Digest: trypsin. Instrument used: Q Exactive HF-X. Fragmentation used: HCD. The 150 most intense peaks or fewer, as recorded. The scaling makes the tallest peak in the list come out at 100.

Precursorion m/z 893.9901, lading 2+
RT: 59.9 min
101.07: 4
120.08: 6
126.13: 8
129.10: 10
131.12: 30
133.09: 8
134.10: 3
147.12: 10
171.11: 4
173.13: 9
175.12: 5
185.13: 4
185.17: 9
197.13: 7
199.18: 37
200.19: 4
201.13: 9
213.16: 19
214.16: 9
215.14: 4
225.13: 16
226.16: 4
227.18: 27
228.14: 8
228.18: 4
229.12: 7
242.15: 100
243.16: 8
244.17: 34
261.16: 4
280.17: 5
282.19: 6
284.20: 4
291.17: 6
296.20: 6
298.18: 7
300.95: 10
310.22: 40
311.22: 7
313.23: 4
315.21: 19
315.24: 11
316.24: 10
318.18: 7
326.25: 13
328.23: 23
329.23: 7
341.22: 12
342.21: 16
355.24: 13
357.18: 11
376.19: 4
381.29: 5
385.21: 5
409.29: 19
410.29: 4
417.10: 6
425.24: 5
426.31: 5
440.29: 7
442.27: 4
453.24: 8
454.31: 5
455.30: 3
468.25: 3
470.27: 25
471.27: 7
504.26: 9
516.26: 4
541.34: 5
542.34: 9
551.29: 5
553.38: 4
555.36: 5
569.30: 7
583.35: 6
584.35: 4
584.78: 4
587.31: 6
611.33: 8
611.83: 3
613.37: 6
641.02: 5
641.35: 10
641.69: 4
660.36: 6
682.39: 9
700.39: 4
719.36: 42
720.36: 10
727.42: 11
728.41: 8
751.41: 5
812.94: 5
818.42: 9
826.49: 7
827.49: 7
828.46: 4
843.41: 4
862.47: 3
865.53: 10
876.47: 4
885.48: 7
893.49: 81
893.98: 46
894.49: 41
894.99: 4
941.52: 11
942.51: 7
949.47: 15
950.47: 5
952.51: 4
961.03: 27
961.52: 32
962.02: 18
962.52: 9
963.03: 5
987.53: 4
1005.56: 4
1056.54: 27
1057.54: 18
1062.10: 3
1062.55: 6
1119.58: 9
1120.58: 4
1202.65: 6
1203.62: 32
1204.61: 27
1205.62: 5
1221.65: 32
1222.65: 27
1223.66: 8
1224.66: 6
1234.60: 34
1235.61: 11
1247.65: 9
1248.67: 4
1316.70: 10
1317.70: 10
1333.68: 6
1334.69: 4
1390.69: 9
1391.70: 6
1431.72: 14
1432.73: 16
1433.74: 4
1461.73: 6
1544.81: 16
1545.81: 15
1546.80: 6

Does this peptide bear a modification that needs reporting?
Modifications to report: none.

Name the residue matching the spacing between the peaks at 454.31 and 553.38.
The gap equals 99.07 and corresponds to valine (V), which has a residue mass of 99.07.

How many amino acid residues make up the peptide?
18 residues in total.

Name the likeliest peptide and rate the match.
VLLAGVDGIMVPGGFGER, probability 0.99

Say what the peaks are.
120.08 -> imm. F, 175.12 -> y1, 185.17 -> a2, 213.16 -> b2, 326.25 -> b3, 426.31 -> a5, 454.31 -> b5, 551.29 -> y11-18^2, 553.38 -> b6, 719.36 -> y7, 720.36 -> y7+i, 818.42 -> y8, 885.48 -> precursor-17^2, 949.47 -> y9, 950.47 -> y9+i, 1062.55 -> y10, 1119.58 -> y11, 1120.58 -> y11+i, 1234.60 -> y12, 1235.61 -> y12+i, 1333.68 -> y13, 1390.69 -> y14, 1391.70 -> y14+i, 1461.73 -> y15
Probable co-eluting peptide: LQLDLFDDVNANIAPK (2+), giving 147.12 -> y1, 242.15 -> b2, 244.17 -> y2, 315.21 -> y3, 355.24 -> b3, 470.27 -> b4, 542.34 -> y5, 583.35 -> b5, 613.37 -> y6, 727.42 -> y7, 826.49 -> y8, 941.52 -> y9, 1056.54 -> y10, 1203.62 -> y11, 1316.70 -> y12, 1431.72 -> y13, 1544.81 -> y14